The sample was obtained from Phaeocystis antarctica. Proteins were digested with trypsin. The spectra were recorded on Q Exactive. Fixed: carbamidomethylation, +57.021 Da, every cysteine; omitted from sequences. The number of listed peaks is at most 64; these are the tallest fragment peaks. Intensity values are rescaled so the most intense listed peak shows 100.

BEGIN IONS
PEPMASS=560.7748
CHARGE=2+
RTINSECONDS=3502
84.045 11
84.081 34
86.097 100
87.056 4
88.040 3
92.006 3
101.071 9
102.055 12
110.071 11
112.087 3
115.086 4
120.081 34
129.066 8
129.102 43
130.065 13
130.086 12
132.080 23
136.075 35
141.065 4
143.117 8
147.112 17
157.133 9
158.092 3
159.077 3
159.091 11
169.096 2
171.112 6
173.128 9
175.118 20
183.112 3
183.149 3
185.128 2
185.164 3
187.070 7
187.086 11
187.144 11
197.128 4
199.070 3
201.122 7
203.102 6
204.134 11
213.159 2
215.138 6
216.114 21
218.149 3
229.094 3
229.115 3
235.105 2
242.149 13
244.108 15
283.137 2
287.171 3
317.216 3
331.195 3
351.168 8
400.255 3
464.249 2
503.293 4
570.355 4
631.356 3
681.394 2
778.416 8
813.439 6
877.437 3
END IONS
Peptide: GWDQGLLGM(ox)K (confidence 90%)
Formula: C49H77N13O15S
Explained intensity: 48%
Protein match: peptidylprolyl isomerase (PANT1444_LOCUS9136, A0A7S0HK47)
Location: 68-77
Measured neutral mass: 1119.535 Da
Peak labels: [(84.045, "Imm-Q-NH3"), (84.081, "Imm-K-NH3"), (86.097, "Imm-L/I"), (88.040, "Imm-D"), (101.071, "Imm-Q"), (129.102, "y1-H2O"), (130.086, "y1-NH3"), (147.112, "y1"), (159.091, "Imm-W"), (216.114, "a2"), (244.108, "b2"), (287.171, "y3-CH4SO"), (351.168, "y3"), (400.255, "y4-CH4SO"), (464.249, "y4"), (570.355, "y6-CH4SO"), (813.439, "y8-CH4SO"), (877.437, "y8")]